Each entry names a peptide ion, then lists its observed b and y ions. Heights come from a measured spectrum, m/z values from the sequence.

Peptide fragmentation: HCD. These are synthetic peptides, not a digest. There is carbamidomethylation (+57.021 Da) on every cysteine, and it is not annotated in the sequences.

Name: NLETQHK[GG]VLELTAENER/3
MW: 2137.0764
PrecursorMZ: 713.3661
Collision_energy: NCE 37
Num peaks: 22
175.119 29 y(1)
228.134 31 b(2)
304.162 6 y(2)
357.177 16 b(3)
418.204 24 y(3)
458.225 3 b(4)
547.247 24 y(4)
586.283 2 b(5)
618.284 53 y(5)
708.378 8 y(11) 2+
719.332 100 y(6)
723.342 9 b(6)
776.908 7 y(12) 2+
832.416 63 y(7)
891.461 3 y(14) 2+
961.458 61 y(8)
965.480 9 b(7)
1064.548 4 b(8)
1074.543 56 y(9)
1173.611 31 y(10)
1415.749 15 y(11)
1552.808 3 y(12)

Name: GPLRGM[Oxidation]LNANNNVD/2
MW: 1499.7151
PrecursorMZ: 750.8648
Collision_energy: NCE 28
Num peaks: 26
155.081 3 b(2)
233.113 10 y(2)
268.166 2 b(3)
347.156 5 y(3)
424.267 11 b(4)
461.199 5 y(4)
463.747 4 b(9) 2+
481.288 3 b(5)
520.769 6 b(10) 2+
575.242 5 y(5)
577.790 29 b(11) 2+
617.286 6 y(11) 2+
628.324 13 b(6)
634.812 92 b(12) 2+
646.279 5 y(6)
684.346 100 b(13) 2+
722.354 2 y(13) 2+
741.408 20 b(7)
760.322 3 y(7)
855.451 23 b(8)
873.406 1 y(8)
926.488 23 b(9)
1040.531 17 b(10)
1154.573 12 b(11)
1233.564 2 y(11)
1268.616 7 b(12)

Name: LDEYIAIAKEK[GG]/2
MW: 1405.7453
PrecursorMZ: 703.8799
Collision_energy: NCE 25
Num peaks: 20
229.118 14 b(2)
261.156 8 y(1)
358.161 27 b(3)
390.198 6 y(2)
518.293 21 y(3)
521.224 39 b(4)
589.330 54 y(4)
589.824 4 y(9) 2+
634.308 17 b(5)
647.338 5 y(10) 2+
702.414 42 y(5)
705.345 22 b(6)
773.452 100 y(6)
818.429 8 b(7)
886.536 36 y(7)
889.467 3 b(8)
1049.599 14 y(8)
1146.604 6 b(10)
1178.642 3 y(9)
1293.668 2 y(10)

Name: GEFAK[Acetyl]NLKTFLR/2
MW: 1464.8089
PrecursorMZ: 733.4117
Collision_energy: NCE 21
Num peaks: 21
175.119 17 y(1)
187.071 3 b(2)
288.203 3 y(2)
334.140 9 b(3)
405.177 5 b(4)
435.271 13 y(3)
531.327 13 y(8) 2+
536.319 33 y(4)
566.846 23 y(9) 2+
575.282 14 b(5)
640.380 100 y(10) 2+
664.414 20 y(5)
704.901 5 y(11) 2+
777.498 10 y(6)
802.409 18 b(7)
891.541 38 y(7)
930.504 11 b(8)
1031.552 10 b(9)
1061.647 13 y(8)
1132.684 5 y(9)
1291.704 19 b(11)

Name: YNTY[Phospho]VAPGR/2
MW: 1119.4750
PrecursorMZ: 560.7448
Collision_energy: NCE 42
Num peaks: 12
175.119 48 y(1)
232.140 8 y(2)
278.114 19 b(2)
329.193 100 y(3)
379.161 3 b(3)
400.230 65 y(4)
422.192 3 y(7) 2+
499.299 52 y(5)
742.328 28 y(6)
843.376 25 y(7)
889.349 10 b(7)
957.419 5 y(8)

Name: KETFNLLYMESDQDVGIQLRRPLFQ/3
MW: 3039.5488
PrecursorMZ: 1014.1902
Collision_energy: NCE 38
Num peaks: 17
147.076 35 y(1)
258.145 16 b(2)
294.145 14 y(2)
359.193 9 b(3)
504.282 8 y(4)
506.261 9 b(4)
614.370 6 y(10) 2+
660.383 11 y(5)
663.904 100 y(11) 2+
721.417 17 y(12) 2+
785.447 77 y(13) 2+
886.476 17 y(15) 2+
1016.518 18 y(17) 2+
1098.049 28 y(18) 2+
1154.591 21 y(19) 2+
1326.800 6 y(11)
1341.689 8 y(22) 2+

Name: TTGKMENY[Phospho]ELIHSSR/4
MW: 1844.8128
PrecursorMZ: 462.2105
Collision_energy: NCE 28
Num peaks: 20
203.103 17 b(2)
243.625 44 y(4) 2+
262.151 4 y(2)
300.167 11 y(5) 2+
349.183 50 y(3)
356.709 9 y(6) 2+
421.230 3 y(7) 2+
486.242 86 y(4)
529.573 15 y(12) 3+
542.745 14 y(8) 2+
548.580 100 y(13) 3+
582.262 65 y(14) 3+
599.326 31 y(5)
599.766 18 y(9) 2+
664.288 24 y(10) 2+
712.410 10 y(6)
729.808 44 y(11) 2+
841.453 3 y(7)
1084.482 2 y(8)
1198.525 2 y(9)

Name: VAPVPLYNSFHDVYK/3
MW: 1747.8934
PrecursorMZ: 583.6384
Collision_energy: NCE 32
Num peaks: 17
147.113 14 y(1)
171.113 19 b(2)
268.166 7 b(3)
310.176 12 y(2)
409.245 6 y(3)
524.271 10 y(4)
586.772 14 y(9) 2+
643.314 10 y(10) 2+
661.330 8 y(5)
691.841 100 y(11) 2+
741.375 2 y(12) 2+
808.399 6 y(6)
895.431 11 y(7)
1009.474 11 y(8)
1172.537 27 y(9)
1285.621 6 y(10)
1382.674 8 y(11)

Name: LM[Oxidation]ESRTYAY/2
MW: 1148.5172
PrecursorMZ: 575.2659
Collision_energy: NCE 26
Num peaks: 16
182.081 42 y(1)
253.118 27 y(2)
261.127 17 b(2)
367.679 3 b(6) 2+
390.169 4 b(3)
449.210 21 b(7) 2+
484.729 38 b(8) 2+
518.724 12 y(8) 2+
633.302 5 b(5)
673.330 4 y(5)
734.350 9 b(6)
760.362 21 y(6)
889.405 100 y(7)
897.413 36 b(7)
968.451 43 b(8)
1036.440 24 y(8)

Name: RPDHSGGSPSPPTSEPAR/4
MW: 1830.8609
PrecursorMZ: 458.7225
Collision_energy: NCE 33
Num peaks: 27
172.108 4 y(3) 2+
175.119 20 y(1)
246.156 2 y(2)
253.627 7 b(4) 2+
254.161 4 b(2)
297.143 9 b(5) 2+
325.654 8 b(6) 2+
343.209 56 y(3)
354.165 21 b(7) 2+
369.188 20 b(3)
379.196 13 y(7) 2+
397.681 100 b(8) 2+
427.722 48 y(8) 2+
446.207 13 b(9) 2+
472.251 9 y(4)
489.723 69 b(10) 2+
506.247 15 b(4)
538.249 3 b(11) 2+
559.283 44 y(5)
593.279 4 b(5)
650.300 4 b(6)
660.331 34 y(6)
707.322 10 b(7)
757.384 77 y(7)
794.354 37 b(8)
854.437 3 y(8)
978.439 3 b(10)

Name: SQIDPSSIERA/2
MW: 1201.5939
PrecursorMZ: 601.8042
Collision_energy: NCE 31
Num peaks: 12
216.098 64 b(2)
246.156 2 y(2)
329.182 5 b(3)
375.199 2 y(3)
380.203 8 y(7) 2+
444.209 3 b(4)
488.283 2 y(4)
575.315 3 y(5)
662.347 5 y(6)
759.400 100 y(7)
874.427 30 y(8)
987.511 26 y(9)

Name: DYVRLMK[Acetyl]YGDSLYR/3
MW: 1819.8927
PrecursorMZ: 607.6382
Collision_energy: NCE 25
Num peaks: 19
175.119 4 y(1)
279.098 17 b(2)
338.182 6 y(2)
437.209 13 y(7) 2+
451.266 4 y(3)
474.752 58 b(7) 2+
522.261 17 y(8) 2+
534.267 5 b(4)
538.298 28 y(4)
647.351 6 b(5)
653.325 28 y(5)
710.347 100 y(6)
722.374 30 y(11) 2+
771.909 82 y(12) 2+
778.392 40 b(6)
873.410 72 y(7)
948.497 50 b(7)
1043.516 7 y(8)
1111.560 5 b(8)

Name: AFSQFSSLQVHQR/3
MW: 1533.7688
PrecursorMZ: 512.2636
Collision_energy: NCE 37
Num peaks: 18
175.119 32 y(1)
219.113 49 b(2)
220.622 9 y(3) 2+
303.178 44 y(2)
306.145 6 b(3)
334.185 5 y(5) 2+
390.727 11 y(6) 2+
434.243 22 y(7) 2+
440.236 100 y(3)
477.759 29 y(8) 2+
539.305 87 y(4)
551.294 22 y(9) 2+
658.839 5 y(11) 2+
667.363 85 y(5)
780.448 44 y(6)
867.480 65 y(7)
954.512 96 y(8)
1101.580 67 y(9)

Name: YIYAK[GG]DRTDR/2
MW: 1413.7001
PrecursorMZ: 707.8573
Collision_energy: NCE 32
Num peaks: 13
175.119 100 y(1)
277.155 48 b(2)
290.146 6 y(2)
391.194 12 y(3)
440.218 19 b(3)
488.252 13 y(7) 2+
547.295 37 y(4)
569.784 30 y(8) 2+
626.326 15 y(9) 2+
868.420 24 b(6)
975.497 7 y(7)
1024.521 7 b(7)
1240.596 94 b(9)